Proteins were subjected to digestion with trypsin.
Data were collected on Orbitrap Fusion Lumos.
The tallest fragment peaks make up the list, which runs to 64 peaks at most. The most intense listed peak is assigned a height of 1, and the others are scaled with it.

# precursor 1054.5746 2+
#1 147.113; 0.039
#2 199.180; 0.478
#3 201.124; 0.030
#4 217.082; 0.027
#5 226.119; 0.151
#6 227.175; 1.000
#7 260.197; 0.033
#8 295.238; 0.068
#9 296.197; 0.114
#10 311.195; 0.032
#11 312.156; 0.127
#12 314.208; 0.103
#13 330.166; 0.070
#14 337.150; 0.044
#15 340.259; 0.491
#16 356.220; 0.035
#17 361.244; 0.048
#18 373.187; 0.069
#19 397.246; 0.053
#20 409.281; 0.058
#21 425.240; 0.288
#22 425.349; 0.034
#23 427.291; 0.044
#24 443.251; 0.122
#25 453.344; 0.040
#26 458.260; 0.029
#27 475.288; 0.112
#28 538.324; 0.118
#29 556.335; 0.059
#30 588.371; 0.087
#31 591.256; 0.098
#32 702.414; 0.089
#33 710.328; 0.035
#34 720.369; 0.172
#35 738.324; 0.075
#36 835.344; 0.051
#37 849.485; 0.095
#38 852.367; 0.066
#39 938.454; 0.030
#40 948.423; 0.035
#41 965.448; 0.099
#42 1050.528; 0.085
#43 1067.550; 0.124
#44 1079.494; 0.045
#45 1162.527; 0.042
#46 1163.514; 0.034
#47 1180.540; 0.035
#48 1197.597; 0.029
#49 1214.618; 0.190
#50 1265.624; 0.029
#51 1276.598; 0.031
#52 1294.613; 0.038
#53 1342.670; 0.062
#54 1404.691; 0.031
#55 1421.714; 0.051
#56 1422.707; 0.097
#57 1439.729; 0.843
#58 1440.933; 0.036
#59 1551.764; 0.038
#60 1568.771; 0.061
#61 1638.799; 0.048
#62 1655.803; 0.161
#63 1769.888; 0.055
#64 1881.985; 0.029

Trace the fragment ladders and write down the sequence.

Precursor (2+) at m/z 1054.5746: neutral mass 2107.135 Da.

y ions, from the C-terminus, starting at water plus a proton (19.018):
y1 147.113: +128.095 = K
y2 260.197: +113.084 = L/I
y3 361.244: +101.047 = T
y4 475.288: +114.044 = N
y5 588.371: +113.083 = L/I
y6 702.414: +114.043 = N
y7 849.485: +147.071 = F
y(n) 1067.550: +218.065 = a gap that fits A + M(+15.99), or M + S (order open)
y(n) 1214.618: +147.068 = F
y(n) 1342.670: +128.052 = Q
y(n) 1439.729: +97.059 = P
y(n) 1568.771: +129.042 = E
y(n) 1655.803: +87.032 = S
y(n) 1881.985: +226.182 = a gap consistent with L/I + L/I
Going from the last y ion to the whole peptide (MH+): 226.16 = a gap consistent with L/I + L/I

b series, N-terminal end first, starting from the mass of a proton (1.007):
b2 227.175: +226.168 = a gap consistent with L/I + L/I
b3 340.259: +113.084 = L/I
b4 453.344: +113.085 = L/I

What the steps support is <gap 226.168>LLSEPQF<gap 218.065>FNLNTLK; they leave the rest open. Any L could be I.

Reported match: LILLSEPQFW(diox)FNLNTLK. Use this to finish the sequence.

- LI: calculated 226.168, observed 226.168
- W(diox): calculated 218.069, observed 218.065
The whole peptide comes to 2107.135 Da, against 2107.135 measured.

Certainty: 90%
Fragment annotation: 147.113 [y1+], 199.180 [a2+], 201.124 [LS internal], 217.082 [SE internal], 226.119 [PQ internal], 227.175 [b2+], 260.197 [y2+], 296.197 [LLS-H2O internal], 312.156 [LSE-H2O internal], 314.208 [LLS internal], 330.166 [LSE internal], 340.259 [b3+], 361.244 [y3+], 373.187 [PQF internal], 425.349 [a4+], 427.291 [ILLS internal], 443.251 [LLSE internal], 453.344 [b4+], 458.260 [y4-NH3+], 475.288 [y4+], 588.371 [y5+], 591.256 [PQFW(diox) internal], 702.414 [y6+], 720.369 [y11++], 738.324 [PQFW(diox)F internal], 849.485 [y7+], 852.367 [PQFW(diox)FN internal], 1050.528 [y8-NH3+], 1067.550 [y8+], 1197.597 [y9-NH3+], 1214.618 [y9+], 1342.670 [y10+], 1421.714 [y11-H2O+], 1422.707 [y11-NH3+], 1439.729 [y11+], 1568.771 [y12+], 1655.803 [y13+], 1881.985 [y15+]